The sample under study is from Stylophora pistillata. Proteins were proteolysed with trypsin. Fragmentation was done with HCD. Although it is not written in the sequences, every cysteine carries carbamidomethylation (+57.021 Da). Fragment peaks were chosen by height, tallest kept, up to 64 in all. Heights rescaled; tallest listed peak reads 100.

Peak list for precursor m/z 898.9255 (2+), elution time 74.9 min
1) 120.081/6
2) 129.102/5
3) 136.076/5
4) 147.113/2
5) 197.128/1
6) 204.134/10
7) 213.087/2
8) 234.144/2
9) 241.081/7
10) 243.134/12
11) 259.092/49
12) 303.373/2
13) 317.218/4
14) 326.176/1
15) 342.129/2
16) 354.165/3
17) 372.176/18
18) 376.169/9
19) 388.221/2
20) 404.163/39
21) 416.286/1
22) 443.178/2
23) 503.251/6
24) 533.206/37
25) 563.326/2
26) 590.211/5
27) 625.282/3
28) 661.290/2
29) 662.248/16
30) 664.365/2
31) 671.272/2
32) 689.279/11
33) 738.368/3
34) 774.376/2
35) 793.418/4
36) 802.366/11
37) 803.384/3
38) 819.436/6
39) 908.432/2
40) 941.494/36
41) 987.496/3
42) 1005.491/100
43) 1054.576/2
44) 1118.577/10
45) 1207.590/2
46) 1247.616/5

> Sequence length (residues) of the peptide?
A total of 15 residues.

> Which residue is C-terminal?
It is lysine (K).

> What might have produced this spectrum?
  CFIEEIPDETM[Oxidation]VIGK: 99%

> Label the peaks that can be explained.
120.081 (immonium F) | 129.102 (y(1)-H2O) | 147.113 (y(1)) | 204.134 (y(2)) | 317.218 (y(3)) | 342.129 (int. PDE) | 354.165 (int. IEE-H2O) | 372.176 (int. IEE) | 416.286 (y(4)) | 443.178 (int. PDET) | 503.251 (y(9) 2+) | 563.326 (y(5)) | 590.211 (int. PDETM[Oxidation]) | 664.365 (y(6)) | 689.279 (int. PDETM[Oxidation]V) | 793.418 (y(7)) | 908.432 (y(8)) | 941.494 (y(9)-CH4SO) | 1005.491 (y(9)) | 1054.576 (y(10)-CH4SO) | 1118.577 (y(10)) | 1247.616 (y(11))

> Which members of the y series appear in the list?
y1, y2, y3, y4, y5, y6, y7, y8, y9, y10 and y11.

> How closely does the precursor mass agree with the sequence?
Compared with the calculated m/z (898.9259), the error amounts to -0.4 ppm.

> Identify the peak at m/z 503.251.
The peak at m/z 503.251 is the ion y(9) 2+, which here means the last 9 residues (PDETMVIGK), charge 2+.

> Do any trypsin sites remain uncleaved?
Missed sites: 0.